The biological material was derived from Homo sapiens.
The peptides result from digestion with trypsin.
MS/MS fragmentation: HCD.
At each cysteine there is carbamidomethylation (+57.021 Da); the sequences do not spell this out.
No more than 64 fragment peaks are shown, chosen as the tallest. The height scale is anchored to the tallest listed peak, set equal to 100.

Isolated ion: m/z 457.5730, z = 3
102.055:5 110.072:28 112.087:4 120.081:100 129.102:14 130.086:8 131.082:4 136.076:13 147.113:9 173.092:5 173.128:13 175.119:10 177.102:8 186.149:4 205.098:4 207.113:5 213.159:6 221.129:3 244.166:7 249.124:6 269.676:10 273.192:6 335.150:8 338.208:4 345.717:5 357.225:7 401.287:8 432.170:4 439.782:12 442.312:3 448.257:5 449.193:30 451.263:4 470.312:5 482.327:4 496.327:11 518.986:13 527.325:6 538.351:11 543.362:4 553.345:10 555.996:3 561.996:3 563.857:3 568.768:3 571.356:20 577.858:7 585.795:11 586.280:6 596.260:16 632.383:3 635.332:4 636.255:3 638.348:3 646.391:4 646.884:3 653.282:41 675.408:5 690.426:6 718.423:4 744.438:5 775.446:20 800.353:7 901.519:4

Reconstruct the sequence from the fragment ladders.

The precursor has m/z 457.5730 and charge 3+, which gives a neutral mass of 1369.697 Da.

y ions read from the C-terminal end; the starting point is water plus a proton (19.018):
y1 175.119: +156.101 = R
y2 335.150: +160.031 = C(+57.02)
y3 449.193: +114.043 = N
y4 596.260: +147.067 = F
y5 653.282: +57.022 = G
y6 800.353: +147.071 = F
Last y -> MH+ (whole peptide): 570.35 = residues left unassigned

From the N-terminus, the b series, with one proton (1.007) as its origin:
b? 357.225: +356.218 = residues left unassigned
b? 470.312: +113.087 = L/I
b? 571.356: +101.044 = T
b? 718.423: +147.067 = F
b? 775.446: +57.023 = G

Putting the steps together: (356.218 Da)LTFGFNCR. This is not a full sequence. L is written for L/I.

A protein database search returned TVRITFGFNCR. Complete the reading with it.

- TVR: calculated 356.217, observed 356.218
Peptide mass: 1369.692 Da (calculated).

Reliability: confident
Peak assignments: 112.087 is imm R-NH3, 120.081 is imm F, 173.128 is a2, 175.119 is y1, 177.102 is int FG-CO, 205.098 is int FG, 221.129 is int TF-CO, 249.124 is int TF, 335.150 is y2, 357.225 is b3, 432.170 is y3-NH3, 442.312 is a4, 449.193 is y3, 470.312 is b4, 543.362 is a5, 553.345 is b5-H2O, 571.356 is b5, 585.795 is y9++, 596.260 is y4, 635.332 is y10++, 636.255 is y5-NH3, 653.282 is y5, 690.426 is a6, 718.423 is b6, 775.446 is b7, 800.353 is y6